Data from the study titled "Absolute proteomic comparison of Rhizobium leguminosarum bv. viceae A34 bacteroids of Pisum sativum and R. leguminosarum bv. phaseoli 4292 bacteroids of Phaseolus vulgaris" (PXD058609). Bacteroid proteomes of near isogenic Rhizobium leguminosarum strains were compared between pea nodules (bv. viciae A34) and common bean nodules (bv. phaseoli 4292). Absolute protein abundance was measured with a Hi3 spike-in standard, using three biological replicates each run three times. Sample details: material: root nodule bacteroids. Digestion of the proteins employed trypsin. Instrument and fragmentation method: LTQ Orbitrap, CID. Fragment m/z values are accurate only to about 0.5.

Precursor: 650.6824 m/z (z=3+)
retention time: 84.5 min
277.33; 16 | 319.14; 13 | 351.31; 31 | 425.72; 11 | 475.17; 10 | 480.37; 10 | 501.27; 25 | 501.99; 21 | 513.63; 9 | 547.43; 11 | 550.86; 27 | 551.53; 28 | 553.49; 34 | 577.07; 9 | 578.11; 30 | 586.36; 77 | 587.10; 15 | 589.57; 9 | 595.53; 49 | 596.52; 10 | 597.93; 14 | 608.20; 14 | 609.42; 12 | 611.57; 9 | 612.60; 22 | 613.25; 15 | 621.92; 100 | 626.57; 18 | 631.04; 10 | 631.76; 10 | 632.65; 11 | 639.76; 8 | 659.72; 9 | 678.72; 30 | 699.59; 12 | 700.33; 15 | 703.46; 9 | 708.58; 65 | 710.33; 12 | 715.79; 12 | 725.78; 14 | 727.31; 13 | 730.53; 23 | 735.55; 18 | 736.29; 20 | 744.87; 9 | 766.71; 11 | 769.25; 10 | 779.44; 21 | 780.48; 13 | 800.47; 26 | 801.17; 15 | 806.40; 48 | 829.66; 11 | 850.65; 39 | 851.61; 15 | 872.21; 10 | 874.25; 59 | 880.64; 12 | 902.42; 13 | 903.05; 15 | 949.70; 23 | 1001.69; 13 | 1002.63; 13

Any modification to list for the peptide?
No.

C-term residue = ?
K (lysine).

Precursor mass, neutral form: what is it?
Computed: 1949.025 Da. Method: (m/z − 1.00728) × 3.

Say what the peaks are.
y3 +FGK 351.31 | y4 +E 480.37 | y5 +D 595.53 | y6 +I 708.58 | y7 +A 779.44 | y8 +A 850.65 | y9 +V 949.70 | b9 1001.69 | b11 2+ +VA 586.36 | b12 2+ +A 621.92 | b13 2+ +I 678.72 | b14 2+ +D 736.29 | b16 2+ +EF 874.25 | y5 isotope 596.52 | y7 isotope 780.48 | y8 isotope 851.61

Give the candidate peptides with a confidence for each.
ELKFTDPAVVAAIDEFGK
How sure: 0.99

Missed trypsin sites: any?
1 missed, following K3.

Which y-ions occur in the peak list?
y3, y4, y5, y6, y7, y8 and y9.

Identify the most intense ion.
Assignment for m/z 621.92: b12 2+, i.e. the first 12 residues (ELKFTDPAVVAA), charge 2+.